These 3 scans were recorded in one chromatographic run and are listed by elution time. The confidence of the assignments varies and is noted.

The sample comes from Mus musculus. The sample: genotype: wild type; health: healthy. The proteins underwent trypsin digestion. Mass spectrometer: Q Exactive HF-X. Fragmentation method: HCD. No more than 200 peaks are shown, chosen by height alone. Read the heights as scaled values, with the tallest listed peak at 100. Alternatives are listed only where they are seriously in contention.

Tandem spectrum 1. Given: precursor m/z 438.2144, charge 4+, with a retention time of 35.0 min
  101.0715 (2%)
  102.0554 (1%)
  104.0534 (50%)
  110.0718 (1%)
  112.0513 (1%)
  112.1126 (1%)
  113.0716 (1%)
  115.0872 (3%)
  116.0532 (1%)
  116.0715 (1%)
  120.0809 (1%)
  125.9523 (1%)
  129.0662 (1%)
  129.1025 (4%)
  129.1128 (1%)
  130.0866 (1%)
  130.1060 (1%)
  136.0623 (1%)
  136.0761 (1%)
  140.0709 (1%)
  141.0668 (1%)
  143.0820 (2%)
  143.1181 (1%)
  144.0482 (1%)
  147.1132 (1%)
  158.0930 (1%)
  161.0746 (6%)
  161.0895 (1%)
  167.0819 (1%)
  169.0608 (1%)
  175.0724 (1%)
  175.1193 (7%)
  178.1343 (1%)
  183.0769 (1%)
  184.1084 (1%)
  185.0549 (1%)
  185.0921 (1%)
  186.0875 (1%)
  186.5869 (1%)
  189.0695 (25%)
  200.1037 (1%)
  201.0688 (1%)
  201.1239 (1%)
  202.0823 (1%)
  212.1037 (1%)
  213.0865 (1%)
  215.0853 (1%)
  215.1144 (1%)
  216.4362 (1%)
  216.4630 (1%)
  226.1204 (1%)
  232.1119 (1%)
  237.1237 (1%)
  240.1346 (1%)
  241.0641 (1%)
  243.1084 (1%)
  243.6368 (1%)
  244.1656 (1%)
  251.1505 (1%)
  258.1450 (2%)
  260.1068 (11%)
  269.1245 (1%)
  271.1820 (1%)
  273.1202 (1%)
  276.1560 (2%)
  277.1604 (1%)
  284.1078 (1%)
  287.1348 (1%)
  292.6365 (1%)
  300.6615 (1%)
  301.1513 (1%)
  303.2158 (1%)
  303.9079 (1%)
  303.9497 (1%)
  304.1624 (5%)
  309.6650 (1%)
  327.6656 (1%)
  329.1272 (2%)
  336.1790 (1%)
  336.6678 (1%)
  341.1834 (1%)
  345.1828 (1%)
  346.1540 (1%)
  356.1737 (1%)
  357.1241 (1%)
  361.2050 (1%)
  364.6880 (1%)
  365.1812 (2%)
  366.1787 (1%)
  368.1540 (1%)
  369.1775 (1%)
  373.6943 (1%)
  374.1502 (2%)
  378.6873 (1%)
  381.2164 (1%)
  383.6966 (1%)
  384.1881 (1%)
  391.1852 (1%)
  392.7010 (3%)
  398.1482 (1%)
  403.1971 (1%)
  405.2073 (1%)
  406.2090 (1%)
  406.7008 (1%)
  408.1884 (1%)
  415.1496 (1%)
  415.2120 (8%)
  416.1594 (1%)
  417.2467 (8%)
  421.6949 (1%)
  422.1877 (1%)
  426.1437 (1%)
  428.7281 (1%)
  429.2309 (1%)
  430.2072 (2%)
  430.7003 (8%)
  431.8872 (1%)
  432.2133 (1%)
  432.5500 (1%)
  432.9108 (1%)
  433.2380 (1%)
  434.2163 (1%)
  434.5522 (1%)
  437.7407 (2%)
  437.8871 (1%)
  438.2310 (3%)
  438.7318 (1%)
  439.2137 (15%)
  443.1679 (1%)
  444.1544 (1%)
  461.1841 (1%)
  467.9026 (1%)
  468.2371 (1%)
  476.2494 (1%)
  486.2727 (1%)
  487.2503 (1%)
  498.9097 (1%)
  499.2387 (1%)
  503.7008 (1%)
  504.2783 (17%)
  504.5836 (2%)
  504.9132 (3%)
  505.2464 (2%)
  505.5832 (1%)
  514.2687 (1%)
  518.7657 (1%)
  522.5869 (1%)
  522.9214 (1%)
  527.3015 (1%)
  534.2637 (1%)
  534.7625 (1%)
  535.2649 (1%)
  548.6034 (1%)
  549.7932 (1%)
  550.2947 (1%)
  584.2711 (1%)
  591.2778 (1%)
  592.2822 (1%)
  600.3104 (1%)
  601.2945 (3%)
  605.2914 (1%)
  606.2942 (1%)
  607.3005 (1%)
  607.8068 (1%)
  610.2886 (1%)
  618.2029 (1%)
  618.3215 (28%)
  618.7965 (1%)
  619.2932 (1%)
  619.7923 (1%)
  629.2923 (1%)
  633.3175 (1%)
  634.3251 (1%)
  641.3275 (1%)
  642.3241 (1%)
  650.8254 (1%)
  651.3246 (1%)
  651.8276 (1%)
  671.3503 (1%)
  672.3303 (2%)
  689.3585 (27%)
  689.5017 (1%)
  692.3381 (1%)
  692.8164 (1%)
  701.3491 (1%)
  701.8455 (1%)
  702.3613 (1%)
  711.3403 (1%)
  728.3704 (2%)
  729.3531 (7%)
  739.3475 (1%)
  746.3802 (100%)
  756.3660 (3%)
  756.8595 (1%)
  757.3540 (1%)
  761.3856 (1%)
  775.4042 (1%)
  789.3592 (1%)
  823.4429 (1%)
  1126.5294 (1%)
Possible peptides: unassigned
Part of the spectrum fits: MGANSLER/2 at m/z 439.21, with y1+ at 175.1193; b2+ at 189.0695; b3+ at 260.1068; y2+ at 304.1624; b4+ at 374.1502; y3+ at 417.2467; b5+ at 461.1841; y4+ at 504.2783; y5+ at 618.3215; y6+ at 689.3585; y7+ at 746.3802

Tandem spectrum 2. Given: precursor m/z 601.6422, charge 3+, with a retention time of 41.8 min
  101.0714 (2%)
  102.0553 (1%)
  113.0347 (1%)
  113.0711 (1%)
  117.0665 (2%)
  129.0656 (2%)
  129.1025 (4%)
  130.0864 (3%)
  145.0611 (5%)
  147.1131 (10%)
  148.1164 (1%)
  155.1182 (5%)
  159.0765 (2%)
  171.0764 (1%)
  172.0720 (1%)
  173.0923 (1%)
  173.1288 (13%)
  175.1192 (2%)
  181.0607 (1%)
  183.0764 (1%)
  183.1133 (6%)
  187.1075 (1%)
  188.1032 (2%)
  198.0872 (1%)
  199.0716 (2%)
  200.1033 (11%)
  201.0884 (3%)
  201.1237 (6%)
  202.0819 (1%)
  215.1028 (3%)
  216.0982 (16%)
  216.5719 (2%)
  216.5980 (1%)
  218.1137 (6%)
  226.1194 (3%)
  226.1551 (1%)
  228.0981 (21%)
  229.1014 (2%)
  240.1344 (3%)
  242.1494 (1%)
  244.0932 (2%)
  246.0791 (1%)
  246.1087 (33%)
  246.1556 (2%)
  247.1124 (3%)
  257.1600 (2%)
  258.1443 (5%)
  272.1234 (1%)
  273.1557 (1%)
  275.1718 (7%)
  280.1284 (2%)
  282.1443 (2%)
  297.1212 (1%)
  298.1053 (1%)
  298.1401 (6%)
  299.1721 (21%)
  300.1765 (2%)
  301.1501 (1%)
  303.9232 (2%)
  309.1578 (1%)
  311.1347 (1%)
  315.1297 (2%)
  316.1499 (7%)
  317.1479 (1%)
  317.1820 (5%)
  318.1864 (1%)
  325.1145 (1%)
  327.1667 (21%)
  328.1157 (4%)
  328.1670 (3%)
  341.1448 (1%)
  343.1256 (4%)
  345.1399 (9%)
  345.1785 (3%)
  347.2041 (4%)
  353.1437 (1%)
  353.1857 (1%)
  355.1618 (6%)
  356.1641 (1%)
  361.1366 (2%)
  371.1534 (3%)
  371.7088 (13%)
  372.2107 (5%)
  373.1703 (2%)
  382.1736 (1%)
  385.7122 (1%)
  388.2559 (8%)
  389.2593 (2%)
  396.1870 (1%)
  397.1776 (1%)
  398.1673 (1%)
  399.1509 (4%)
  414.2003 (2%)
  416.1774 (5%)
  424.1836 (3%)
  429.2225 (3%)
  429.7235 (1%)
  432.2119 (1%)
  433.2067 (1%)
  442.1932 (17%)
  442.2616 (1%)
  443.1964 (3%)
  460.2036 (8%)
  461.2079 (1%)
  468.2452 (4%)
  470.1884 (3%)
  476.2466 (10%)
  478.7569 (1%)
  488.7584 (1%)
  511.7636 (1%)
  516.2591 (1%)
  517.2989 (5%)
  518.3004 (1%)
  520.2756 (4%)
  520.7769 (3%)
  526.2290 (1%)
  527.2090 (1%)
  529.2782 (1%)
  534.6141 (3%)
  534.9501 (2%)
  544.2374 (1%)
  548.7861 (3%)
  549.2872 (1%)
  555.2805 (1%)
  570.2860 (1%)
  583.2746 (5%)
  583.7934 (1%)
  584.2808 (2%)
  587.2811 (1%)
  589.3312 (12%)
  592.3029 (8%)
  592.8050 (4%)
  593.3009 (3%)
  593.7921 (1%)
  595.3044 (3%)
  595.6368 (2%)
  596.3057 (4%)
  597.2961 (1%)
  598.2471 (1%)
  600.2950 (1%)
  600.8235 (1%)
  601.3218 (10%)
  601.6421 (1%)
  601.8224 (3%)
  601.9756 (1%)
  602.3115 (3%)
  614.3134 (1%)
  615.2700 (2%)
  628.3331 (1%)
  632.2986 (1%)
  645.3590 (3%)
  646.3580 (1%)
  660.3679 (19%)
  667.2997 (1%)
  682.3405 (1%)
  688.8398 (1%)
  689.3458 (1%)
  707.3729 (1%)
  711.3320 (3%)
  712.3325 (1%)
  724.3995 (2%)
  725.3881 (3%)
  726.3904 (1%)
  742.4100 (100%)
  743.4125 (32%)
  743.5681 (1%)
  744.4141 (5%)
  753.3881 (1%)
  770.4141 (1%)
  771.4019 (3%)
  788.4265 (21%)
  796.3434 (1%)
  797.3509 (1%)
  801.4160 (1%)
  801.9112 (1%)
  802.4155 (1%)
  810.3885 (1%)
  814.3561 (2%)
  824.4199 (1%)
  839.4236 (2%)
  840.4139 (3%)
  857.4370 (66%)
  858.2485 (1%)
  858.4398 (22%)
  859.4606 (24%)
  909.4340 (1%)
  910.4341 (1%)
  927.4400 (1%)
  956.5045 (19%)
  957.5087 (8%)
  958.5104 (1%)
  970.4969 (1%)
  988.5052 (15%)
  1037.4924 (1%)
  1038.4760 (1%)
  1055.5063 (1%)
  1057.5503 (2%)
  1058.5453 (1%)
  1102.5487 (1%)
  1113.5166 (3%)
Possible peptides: no confident match
Part of the spectrum fits: TNEAQAIETAR/2 at m/z 602.30, with y1+ at 175.1192; b2+ at 216.0982; y2+ at 246.1556; b3+ at 345.1399; y3+ at 347.2041; b4+ at 416.1774; y4+ at 476.2466; b5+ at 544.2374; y5+ at 589.3312; b6+ at 615.2700; y6+ at 660.3679; y7+ at 788.4265; y8+ at 859.4606; y9+ at 988.5052; y10+ at 1102.5487

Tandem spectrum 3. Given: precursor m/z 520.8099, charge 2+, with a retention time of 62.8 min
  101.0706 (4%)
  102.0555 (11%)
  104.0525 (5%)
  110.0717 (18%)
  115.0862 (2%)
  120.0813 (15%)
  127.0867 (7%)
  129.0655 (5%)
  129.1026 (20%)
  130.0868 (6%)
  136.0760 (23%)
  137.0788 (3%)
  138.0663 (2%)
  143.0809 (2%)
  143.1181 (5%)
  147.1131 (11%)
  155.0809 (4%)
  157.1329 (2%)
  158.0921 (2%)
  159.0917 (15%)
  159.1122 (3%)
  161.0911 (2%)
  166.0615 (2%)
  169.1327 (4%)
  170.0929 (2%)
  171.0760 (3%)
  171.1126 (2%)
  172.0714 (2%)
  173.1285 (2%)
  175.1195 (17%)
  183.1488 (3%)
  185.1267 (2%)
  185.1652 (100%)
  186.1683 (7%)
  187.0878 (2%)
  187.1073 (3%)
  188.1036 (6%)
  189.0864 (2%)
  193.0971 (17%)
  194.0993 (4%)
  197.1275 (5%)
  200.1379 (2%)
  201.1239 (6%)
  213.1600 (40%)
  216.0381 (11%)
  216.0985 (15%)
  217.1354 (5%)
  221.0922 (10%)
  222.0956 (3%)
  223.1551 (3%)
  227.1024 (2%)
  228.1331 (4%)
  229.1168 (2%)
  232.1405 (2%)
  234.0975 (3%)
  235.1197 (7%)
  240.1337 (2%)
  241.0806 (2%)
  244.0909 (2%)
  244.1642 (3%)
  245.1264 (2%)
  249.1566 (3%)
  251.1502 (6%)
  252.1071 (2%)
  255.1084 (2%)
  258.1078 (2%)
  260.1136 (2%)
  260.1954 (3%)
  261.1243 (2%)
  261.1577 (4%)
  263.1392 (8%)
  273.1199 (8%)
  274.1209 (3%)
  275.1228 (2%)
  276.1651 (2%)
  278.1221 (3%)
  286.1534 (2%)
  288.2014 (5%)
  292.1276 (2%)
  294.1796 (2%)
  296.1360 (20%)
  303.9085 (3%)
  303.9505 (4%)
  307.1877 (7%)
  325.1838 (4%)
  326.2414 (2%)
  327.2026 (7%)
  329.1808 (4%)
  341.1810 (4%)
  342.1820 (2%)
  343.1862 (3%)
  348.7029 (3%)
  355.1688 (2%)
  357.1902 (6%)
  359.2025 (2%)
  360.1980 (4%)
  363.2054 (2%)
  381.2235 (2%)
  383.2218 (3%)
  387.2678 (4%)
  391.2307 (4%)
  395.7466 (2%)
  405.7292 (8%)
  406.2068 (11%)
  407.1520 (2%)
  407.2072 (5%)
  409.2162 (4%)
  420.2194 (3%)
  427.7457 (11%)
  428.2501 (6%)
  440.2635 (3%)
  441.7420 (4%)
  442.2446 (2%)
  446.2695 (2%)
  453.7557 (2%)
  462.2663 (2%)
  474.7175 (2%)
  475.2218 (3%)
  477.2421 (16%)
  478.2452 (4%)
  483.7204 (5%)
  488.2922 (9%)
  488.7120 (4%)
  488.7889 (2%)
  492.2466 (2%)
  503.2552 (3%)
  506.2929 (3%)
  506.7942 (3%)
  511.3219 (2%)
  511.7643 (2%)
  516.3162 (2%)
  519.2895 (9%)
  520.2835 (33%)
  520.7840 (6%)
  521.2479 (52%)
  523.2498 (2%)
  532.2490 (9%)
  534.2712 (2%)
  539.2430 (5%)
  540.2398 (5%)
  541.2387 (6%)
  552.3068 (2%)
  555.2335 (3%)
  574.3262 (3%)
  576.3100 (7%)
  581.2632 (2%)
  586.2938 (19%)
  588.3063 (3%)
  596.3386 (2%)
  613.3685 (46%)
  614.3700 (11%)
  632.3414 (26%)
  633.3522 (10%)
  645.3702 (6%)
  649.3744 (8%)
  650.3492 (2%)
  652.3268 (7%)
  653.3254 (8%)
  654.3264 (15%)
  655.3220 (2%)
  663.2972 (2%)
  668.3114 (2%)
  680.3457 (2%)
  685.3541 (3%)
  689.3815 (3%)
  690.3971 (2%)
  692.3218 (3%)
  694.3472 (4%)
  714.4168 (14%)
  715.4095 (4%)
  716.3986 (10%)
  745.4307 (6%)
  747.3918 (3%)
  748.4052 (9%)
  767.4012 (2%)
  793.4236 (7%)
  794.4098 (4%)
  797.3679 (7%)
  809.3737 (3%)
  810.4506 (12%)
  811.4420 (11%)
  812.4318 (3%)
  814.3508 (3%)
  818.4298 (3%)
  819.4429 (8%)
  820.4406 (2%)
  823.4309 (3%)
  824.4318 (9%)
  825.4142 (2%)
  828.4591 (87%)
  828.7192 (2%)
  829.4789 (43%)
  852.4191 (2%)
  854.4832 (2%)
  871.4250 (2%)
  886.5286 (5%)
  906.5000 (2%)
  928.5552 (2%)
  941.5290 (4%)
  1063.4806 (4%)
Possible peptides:
  VINTPEVLR: 70%
Annotated peaks: y1+ at 175.1195; y2+ at 288.2014; y3+ at 387.2678; y4+ at 516.3162; y5+ at 613.3685; y5++ at 307.1877; y6+ at 714.4168; y7+ at 828.4591; b2+ at 213.1600; b3+ at 327.2026; y1-NH3+ at 158.0921; y5-NH3+ at 596.3386; y6-H2O++ at 348.7029; y7-H2O+ at 810.4506; y7-NH3+ at 811.4420; y7-H2O++ at 405.7292; y8-H2O++ at 462.2663; a2+ at 185.1652; int. INT at 329.1808; E immonium at 102.0555; a2+ isotope at 186.1683; y5+ isotope at 614.3700